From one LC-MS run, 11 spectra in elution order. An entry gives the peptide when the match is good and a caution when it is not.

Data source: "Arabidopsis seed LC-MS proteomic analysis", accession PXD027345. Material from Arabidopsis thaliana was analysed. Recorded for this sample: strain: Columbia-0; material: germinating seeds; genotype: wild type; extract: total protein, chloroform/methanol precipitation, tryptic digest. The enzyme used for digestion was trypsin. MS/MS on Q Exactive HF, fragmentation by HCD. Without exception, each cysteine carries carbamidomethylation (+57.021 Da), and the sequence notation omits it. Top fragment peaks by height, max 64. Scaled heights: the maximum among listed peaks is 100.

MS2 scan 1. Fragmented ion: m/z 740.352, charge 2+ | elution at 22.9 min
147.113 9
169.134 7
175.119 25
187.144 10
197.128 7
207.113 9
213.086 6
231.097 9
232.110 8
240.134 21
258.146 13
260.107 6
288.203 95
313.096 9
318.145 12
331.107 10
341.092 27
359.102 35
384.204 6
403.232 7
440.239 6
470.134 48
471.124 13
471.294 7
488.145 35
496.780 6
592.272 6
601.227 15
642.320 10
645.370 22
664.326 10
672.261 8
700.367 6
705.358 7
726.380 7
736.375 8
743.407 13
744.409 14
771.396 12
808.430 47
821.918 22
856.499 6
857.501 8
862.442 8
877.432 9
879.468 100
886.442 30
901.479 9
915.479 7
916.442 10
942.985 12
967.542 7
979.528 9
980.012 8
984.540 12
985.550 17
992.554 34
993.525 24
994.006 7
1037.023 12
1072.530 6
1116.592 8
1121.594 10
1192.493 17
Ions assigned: y1 (175.119), y2 (288.203), y3 (403.232), y5 (645.370), y6 (808.430), y7 (879.468), y7++ (440.239), y8 (992.554), y8++ (496.780), y9 (1121.594), b3 (359.102), b4 (488.145), b5 (601.227), b6 (672.261), b10 (1192.493), y7-NH3 (862.442), b3-H2O (341.092), b4-H2O (470.134), a3 (331.107), internal TE-H2O (213.086), internal TE (231.097)
Sequence: CN[Ammonia-loss]TEIAYNKDIR
Assignment confidence: favoured, 75%

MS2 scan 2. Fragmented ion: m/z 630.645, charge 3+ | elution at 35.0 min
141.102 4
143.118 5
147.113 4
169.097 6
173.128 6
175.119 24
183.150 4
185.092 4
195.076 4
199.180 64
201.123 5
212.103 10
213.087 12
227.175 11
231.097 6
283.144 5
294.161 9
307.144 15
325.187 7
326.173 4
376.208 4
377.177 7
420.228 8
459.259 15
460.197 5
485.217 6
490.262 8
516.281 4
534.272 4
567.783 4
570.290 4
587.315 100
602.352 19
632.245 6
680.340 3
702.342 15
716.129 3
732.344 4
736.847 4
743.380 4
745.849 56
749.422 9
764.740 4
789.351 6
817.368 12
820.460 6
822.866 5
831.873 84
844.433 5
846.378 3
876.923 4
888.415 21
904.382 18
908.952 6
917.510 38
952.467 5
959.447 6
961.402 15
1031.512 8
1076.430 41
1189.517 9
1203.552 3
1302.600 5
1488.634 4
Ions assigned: y1 (175.119), y3 (377.177), y4 (490.262), y5 (587.315), y5++ (294.161), y6 (702.342), y7 (817.368), y11 (1203.552), y13++ (745.849), y15++ (831.873), y16++ (888.415), b2 (227.175), b7 (743.380), b12 (1302.600), y5-NH3 (570.290), y13-H2O++ (736.847), y15-H2O++ (822.866), a2 (199.180), internal LS-CO (173.128), internal DP-CO (185.092), internal LS (201.123), internal DP (213.087), internal DPL (326.173), internal GDMR (460.197)
Sequence: LIGDMRGDTLDDPLSDR isolated at M+1
Assignment confidence: secure, 99%
Calculated monoisotopic mass: 1887.8996 Da | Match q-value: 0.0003

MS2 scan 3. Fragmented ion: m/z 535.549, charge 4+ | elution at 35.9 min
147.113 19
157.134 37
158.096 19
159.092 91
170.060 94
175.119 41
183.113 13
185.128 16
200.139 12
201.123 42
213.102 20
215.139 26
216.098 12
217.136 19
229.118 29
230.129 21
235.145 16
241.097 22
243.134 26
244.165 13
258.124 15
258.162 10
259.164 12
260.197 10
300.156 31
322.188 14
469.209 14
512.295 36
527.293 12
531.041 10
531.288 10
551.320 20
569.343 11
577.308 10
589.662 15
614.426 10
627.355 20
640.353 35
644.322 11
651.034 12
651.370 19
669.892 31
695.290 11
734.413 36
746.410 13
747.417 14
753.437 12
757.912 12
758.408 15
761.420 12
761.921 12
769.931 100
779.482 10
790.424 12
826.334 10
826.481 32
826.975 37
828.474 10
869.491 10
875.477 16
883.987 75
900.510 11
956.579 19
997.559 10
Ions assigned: y1 (175.119), y4 (512.295), y5 (640.353), y6 (753.437), y7 (900.510), y8 (997.559), y11++ (669.892), y12++ (734.413), y13++ (769.931), y14++ (826.481), y14+++ (551.320), y15++ (883.987), y15+++ (589.662), y16+++ (627.355), y17+++ (651.034), b2 (258.124), y13-NH3++ (761.420), y15-NH3++ (875.477), a2 (230.129), internal AL-CO (157.134), internal SL-H2O (183.113), internal AL (185.128), internal SL (201.123), internal QS (216.098), internal LD (229.118), internal ALD (300.156), imm. W (159.092), y17+++ 13C (651.370), y13-NH3++ 13C (761.921)
Sequence: WALDIAEGRKPFLQSLHR isolated at M+2
Assignment confidence: secure, 99%
Calculated monoisotopic mass: 2136.1592 Da | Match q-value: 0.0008

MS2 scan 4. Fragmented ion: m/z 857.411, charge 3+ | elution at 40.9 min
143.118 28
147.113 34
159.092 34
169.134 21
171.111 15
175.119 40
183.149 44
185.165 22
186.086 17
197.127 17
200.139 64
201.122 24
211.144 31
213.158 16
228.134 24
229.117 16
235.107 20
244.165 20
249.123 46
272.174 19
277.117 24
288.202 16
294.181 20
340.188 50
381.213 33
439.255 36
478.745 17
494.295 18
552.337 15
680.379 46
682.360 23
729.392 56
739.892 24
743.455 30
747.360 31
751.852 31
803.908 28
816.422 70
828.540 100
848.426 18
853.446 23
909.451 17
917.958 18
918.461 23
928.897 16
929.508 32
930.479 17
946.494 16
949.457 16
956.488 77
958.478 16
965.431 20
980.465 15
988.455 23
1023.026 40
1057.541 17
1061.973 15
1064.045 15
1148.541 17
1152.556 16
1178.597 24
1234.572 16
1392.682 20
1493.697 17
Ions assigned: nothing assigned
Sequence: not identified

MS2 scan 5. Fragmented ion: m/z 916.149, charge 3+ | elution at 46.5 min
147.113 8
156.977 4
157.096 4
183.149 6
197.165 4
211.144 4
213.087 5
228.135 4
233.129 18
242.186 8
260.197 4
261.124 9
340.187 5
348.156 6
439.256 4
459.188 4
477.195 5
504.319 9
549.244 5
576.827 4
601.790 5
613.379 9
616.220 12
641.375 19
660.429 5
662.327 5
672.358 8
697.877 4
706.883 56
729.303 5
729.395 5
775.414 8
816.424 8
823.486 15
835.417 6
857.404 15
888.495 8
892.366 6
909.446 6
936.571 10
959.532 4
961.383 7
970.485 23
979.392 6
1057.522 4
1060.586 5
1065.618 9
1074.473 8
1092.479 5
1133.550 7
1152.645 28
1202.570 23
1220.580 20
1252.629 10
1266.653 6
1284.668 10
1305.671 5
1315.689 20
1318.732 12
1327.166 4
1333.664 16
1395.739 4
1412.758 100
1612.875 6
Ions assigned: y1 (147.113), y2 (260.197), y4 (504.319), y6 (823.486), y7 (936.571), y8 (1065.618), y9 (1152.645), y9++ (576.827), y11 (1412.758), y11++ (706.883), y13 (1612.875), y21++ (1252.629), y21+++ (835.417), b2 (242.186), b8 (857.404), b9 (970.485), b10 (1133.550), b11 (1220.580), b12 (1333.664), y11-NH3 (1395.739), y11-H2O++ (697.877), b11-H2O (1202.570), b11-H2O++ (601.790), a12 (1305.671), internal LP-CO (183.149), internal LP (211.144), internal PD (213.087), internal PY-CO (233.129), internal PY (261.124), internal PYS (348.156), internal PDSNSD (616.220)
Sequence: KLPDSNSDLYSIPYSEIYRPFLK isolated at M+1
Assignment confidence: secure, 99%
Calculated monoisotopic mass: 2744.4061 Da | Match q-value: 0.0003

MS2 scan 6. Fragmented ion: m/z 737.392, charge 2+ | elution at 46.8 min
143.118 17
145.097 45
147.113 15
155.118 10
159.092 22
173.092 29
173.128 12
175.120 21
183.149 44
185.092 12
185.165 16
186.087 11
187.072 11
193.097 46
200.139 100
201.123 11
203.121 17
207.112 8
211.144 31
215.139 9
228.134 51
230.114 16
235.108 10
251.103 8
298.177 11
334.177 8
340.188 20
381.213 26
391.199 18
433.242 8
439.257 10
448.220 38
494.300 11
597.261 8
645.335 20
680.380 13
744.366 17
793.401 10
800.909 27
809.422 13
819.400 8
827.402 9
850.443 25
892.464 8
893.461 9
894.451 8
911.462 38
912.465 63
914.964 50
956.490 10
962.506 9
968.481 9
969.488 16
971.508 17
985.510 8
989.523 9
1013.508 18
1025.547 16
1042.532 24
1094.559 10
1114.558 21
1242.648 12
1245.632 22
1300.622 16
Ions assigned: y1 (175.120), y9 (985.510), y10 (1042.532), y12 (1242.648), y9-NH3 (968.481), a2 (203.121), y9-NH3 13C (969.488)
Sequence: MVSIGSSLYVFGGR isolated at M+1
Assignment confidence: uncertain, 50%

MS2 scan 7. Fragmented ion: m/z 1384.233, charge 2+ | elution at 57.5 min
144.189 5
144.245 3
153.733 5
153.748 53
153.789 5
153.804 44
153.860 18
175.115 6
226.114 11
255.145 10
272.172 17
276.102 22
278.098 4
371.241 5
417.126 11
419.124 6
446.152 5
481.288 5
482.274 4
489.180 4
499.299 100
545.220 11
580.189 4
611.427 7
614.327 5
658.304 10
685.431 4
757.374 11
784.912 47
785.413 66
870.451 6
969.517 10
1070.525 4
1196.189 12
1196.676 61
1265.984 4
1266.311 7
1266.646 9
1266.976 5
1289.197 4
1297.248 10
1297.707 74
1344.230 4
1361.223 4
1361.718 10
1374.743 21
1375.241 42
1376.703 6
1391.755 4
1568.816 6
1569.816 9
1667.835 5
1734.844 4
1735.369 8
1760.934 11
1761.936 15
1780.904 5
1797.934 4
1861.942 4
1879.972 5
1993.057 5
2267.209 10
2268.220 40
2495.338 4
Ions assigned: y2 (272.172), y3 (371.241), y4 (499.299), y5 (614.327), y13 (1569.816), y13++ (785.413), y15 (1797.934), y21++ (1196.676), y23++ (1297.707), b5 (446.152), b6 (545.220), b7 (658.304), b8 (757.374), b9 (870.451), b10 (969.517), y2-NH3 (255.145), y4-H2O (481.288), y4-NH3 (482.274), y15-NH3 (1780.904), y16-NH3 (1879.972), y17-NH3 (1993.057), y23-NH3++ (1289.197)
Sequence: GDSDAVIVIVLDVTNRENQ[Deamidated]LDQVPR isolated at M+1
Assignment confidence: outside chance, 35%
Close rivals: GDSDAVIVIVLDVTN[Deamidated]RENQLDQVPR isolated at M+1 (outside chance, 30%); GDSDAVIVIVLDVTNREN[Deamidated]QLDQVPR isolated at M+1 (outside chance, 15%); GDSDAVIVIVLDVTNRENQLDQVPR isolated at M+2 (outside chance, 5%)

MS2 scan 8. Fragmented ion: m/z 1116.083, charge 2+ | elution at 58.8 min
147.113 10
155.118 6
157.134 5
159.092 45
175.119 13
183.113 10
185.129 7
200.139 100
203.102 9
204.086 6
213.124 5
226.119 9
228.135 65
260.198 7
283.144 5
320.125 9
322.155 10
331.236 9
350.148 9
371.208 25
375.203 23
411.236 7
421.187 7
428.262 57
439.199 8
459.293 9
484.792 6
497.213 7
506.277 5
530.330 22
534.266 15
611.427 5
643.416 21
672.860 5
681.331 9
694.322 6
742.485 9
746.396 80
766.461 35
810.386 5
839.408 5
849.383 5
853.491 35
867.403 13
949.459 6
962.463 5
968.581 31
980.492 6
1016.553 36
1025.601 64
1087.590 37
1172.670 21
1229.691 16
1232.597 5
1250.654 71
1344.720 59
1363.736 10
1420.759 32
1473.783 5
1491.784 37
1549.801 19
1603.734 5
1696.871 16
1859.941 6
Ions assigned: y1 (175.119), y4 (428.262), y7 (766.461), y8 (853.491), y9 (1016.553), y10 (1087.590), y11 (1250.654), y12 (1363.736), y13 (1420.759), y14 (1549.801), y15 (1696.871), y16 (1859.941), b2 (185.129), b3 (371.208), b4 (534.266), b6 (810.386), b7 (867.403), b8 (980.492), y4-NH3 (411.236), a2 (157.134), a4 (506.277), a7 (839.408), internal PQ (226.119), internal WY-CO (322.155), internal WY (350.148), imm. W (159.092)
Sequence: AIWYFEGIYAYSPQIPGVR isolated at M+1
Assignment confidence: secure, 99%
Calculated monoisotopic mass: 2229.1259 Da | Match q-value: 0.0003

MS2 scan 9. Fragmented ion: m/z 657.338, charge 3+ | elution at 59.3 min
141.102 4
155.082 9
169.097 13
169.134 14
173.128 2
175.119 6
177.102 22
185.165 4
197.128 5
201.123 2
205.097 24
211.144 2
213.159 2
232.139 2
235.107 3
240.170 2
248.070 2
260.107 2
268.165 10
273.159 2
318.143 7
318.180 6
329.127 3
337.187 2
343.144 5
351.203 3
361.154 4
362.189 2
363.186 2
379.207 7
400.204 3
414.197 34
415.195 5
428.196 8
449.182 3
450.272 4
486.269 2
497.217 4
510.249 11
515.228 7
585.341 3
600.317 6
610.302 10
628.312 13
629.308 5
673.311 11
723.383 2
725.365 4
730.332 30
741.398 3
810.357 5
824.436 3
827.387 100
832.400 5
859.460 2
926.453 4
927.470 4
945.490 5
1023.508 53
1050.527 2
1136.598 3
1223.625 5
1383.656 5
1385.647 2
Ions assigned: y1 (175.119), y2 (232.139), y3 (379.207), y4 (510.249), y5 (673.311), y6 (730.332), y7 (827.387), y7++ (414.197), y8 (926.453), y9 (1023.508), y10 (1136.598), y11 (1223.625), y12 (1383.656), b2 (205.097), b3 (318.180), b5 (486.269), b6 (585.341), b8 (832.400), b9 (945.490), y7-NH3 (810.357), b9-H2O (927.470), a2 (177.102), internal PA-CO (141.102), internal PG (155.082), internal PA (169.097), internal PV-CO (169.134), internal SL-CO (173.128), internal PV (197.128), internal SL (201.123), internal LP (211.144), internal CS (248.070), internal VC (260.107), internal PAV (268.165), internal PGY (318.143), internal CSL-H2O (343.144), internal PVPG (351.203), internal CSL (361.154), internal PAVC (428.196), internal PGYM (449.182), internal PAVCS (515.228), internal PAVCSL (628.312)
Sequence: GFLPAVCSLPVPGYMFGR isolated at M+2
Assignment confidence: secure, 99%
Calculated monoisotopic mass: 1966.9797 Da | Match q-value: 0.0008

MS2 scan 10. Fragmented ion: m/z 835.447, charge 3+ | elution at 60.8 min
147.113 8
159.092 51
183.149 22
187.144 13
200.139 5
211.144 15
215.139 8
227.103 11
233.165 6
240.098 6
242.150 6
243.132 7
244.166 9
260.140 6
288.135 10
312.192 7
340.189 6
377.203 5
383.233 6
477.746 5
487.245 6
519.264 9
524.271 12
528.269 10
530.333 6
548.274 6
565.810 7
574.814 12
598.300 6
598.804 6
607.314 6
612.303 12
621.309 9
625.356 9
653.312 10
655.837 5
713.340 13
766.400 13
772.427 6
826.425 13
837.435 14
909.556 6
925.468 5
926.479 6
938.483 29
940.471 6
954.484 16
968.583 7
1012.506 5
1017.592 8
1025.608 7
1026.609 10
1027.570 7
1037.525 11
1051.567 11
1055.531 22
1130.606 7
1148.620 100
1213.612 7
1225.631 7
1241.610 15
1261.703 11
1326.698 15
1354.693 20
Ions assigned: y1 (147.113), y3 (377.203), y4 (524.271), y5 (653.312), y6 (766.400), y7 (837.435), y8 (938.483), y9 (1051.567), y10 (1148.620), y10++ (574.814), y11 (1261.703), b4 (487.245), b6 (713.340), b7 (826.425), b8 (954.484), b8++ (477.746), b9 (1055.531), b9++ (528.269), b10 (1241.610), b10++ (621.309), b11 (1354.693), y10-H2O (1130.606), y10-H2O++ (565.810), b9-H2O (1037.525), b9-H2O++ (519.264), b10-H2O++ (612.303), a10 (1213.612), a11 (1326.698), internal LP-CO (183.149), internal LT-CO (187.144), internal LP (211.144), internal LT (215.139), internal PE (227.103), internal LQ (242.150), internal EL (243.132), internal TW-CO (260.140), internal TW (288.135), internal PLT (312.192), internal LPE (340.189), internal PLTALE (625.356), imm. W (159.092)
Sequence: GCRLPELQTWLPLTALEFTEK isolated at M+2
Assignment confidence: secure, 99%
Calculated monoisotopic mass: 2501.2988 Da | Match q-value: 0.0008

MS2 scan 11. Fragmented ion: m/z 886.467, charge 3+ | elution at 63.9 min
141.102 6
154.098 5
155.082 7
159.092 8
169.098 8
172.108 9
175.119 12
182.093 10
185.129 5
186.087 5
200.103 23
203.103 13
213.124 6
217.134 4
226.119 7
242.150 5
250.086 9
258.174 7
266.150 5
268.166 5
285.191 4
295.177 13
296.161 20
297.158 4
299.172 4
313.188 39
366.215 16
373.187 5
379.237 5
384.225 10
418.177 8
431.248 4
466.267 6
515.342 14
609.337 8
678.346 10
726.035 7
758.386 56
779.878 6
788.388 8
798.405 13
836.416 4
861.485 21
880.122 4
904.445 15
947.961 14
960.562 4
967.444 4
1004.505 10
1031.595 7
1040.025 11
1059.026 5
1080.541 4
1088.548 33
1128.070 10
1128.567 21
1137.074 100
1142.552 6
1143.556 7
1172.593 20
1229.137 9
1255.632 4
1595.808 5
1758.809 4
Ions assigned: y1 (175.119), y4 (515.342), y4++ (258.174), y13 (1595.808), y13++ (798.405), y15++ (904.445), y16++ (947.961), y17++ (1004.505), y18++ (1040.025), y19++ (1088.548), y20++ (1137.074), y21++ (1172.593), y22++ (1229.137), b2 (200.103), b3 (313.188), b4 (384.225), y20-H2O++ (1128.070), y20-NH3++ (1128.567), b2-H2O (182.093), b3-H2O (295.177), b3-NH3 (296.161), b4-H2O (366.215), a2 (172.108), a3 (285.191), prec-H2O+++ (880.122), internal AP-CO (141.102), internal AP (169.098), internal AL (185.129), internal APP (266.150), internal LAPP (379.237), internal PPALS (466.267), imm. W (159.092)
Sequence: QALAPPALSPDLETFMSWADAIRR isolated at M+1
Assignment confidence: probable, 90%
Calculated monoisotopic mass: 2655.3479 Da | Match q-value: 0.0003